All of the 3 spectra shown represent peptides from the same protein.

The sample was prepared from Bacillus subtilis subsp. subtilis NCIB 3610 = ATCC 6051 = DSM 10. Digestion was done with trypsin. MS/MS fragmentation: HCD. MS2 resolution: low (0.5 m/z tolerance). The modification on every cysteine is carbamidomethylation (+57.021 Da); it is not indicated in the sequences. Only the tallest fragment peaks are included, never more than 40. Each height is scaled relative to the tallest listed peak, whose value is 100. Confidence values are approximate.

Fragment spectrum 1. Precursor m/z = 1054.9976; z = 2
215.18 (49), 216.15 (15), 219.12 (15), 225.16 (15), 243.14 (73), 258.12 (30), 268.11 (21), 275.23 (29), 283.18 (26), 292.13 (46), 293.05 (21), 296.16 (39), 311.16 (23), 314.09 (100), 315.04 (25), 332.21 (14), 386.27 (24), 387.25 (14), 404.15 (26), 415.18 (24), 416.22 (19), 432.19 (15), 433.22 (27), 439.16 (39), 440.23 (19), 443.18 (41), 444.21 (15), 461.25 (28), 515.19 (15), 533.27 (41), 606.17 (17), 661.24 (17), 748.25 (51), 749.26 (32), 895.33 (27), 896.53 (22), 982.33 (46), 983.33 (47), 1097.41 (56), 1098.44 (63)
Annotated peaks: 275.23 is y2 +QK, 404.15 is y3 +E, 533.27 is y4 +E, 661.24 is y5 +Q, 748.25 is y6 +S, 895.33 is y7 +F, 982.33 is y8 +S, 1097.41 is y9 +D, 243.14 is b2 +EL, 314.09 is b3 +A, 461.25 is b4 +F, 258.12 is y2-NH3, 386.27 is y3-H2O, 515.19 is y4-H2O, 225.16 is b2-H2O, 296.16 is b3-H2O, 443.18 is b4-H2O, 606.17 is b5-H2O, 215.18 is a2, 433.22 is a4, 444.21 is b4-H2O 13C
Possible identities:
1) ELAFYQFLDSFSQEEQK | firm, 99%

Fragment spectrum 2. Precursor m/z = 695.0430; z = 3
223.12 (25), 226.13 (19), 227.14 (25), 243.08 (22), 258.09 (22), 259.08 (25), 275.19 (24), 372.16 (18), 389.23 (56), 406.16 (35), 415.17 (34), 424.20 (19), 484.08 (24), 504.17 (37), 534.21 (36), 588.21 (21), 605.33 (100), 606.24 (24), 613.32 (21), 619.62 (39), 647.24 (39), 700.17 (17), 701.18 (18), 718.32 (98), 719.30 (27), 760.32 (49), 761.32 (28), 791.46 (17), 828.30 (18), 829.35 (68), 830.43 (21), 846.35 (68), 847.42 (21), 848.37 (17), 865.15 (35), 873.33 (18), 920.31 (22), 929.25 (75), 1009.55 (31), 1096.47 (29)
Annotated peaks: 275.19 is y2 +KK, 389.23 is y3 +N, 504.17 is y4 +D, 605.33 is y5 +T, 718.32 is y6 +L, 846.35 is y7 +Q, 424.20 is y7++, 1009.55 is y8 +Y, 1096.47 is y9 +S, 534.21 is y13+++, 865.15 is y14++ +E, 929.25 is y15++ +K, 227.14 is b2 +LI, 243.08 is b4++ +KE, 613.32 is b5 +E, 760.32 is b6 +F, 873.33 is b7 +I, 258.09 is y2-NH3, 372.16 is y3-NH3, 588.21 is y5-NH3, 828.30 is y7-H2O, 829.35 is y7-NH3, 791.46 is y13-H2O++, 619.62 is b10++ or y15+++, 606.24 is y5 13C, 719.30 is y6 13C, 761.32 is b6 13C, 830.43 is y7-NH3 13C, 847.42 is y7 13C
Possible identities:
1) LIKEEFINSYQLTDNKK | firm, 99%

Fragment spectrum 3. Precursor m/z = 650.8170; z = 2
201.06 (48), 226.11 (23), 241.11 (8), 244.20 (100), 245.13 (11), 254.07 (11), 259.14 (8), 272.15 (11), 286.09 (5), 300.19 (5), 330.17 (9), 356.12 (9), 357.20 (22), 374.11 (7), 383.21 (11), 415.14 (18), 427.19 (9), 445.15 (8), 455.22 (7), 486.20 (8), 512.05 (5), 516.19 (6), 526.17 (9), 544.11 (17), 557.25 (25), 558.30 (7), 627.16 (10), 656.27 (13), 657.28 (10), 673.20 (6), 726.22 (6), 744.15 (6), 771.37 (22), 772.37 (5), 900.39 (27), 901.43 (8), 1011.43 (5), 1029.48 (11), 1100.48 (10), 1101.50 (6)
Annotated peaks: 244.20 is y2 +PK, 357.20 is y3 +I, 486.20 is y4 +E, 557.25 is y5 +A, 656.27 is y6 +V, 771.37 is y7 +D, 900.39 is y8 +E, 1029.48 is y9 +E, 1100.48 is y10 +A, 201.06 is b2 +EA, 272.15 is b3 +A, 744.15 is b7, 226.11 is y2-H2O, 1011.43 is y9-H2O, 254.07 is b3-H2O, 383.21 is b4-H2O, 512.05 is b5-H2O, 627.16 is b6-H2O, 726.22 is b7-H2O, 558.30 is y5 13C, 772.37 is y7 13C, 901.43 is y8 13C, 1101.50 is y10 13C
Possible identities:
1) EAAEEDVAEIPK | firm, 99%

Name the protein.
HTH-type transcriptional regulator PchR (pchR, P40762).

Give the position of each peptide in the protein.
EAAEEDVAEIPK (34-45), LIKEEFINSYQLTDNKK (85-101), ELAFYQFLDSFSQEEQK (126-142).

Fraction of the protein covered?
Sequence coverage: 46/169 residues, 27%.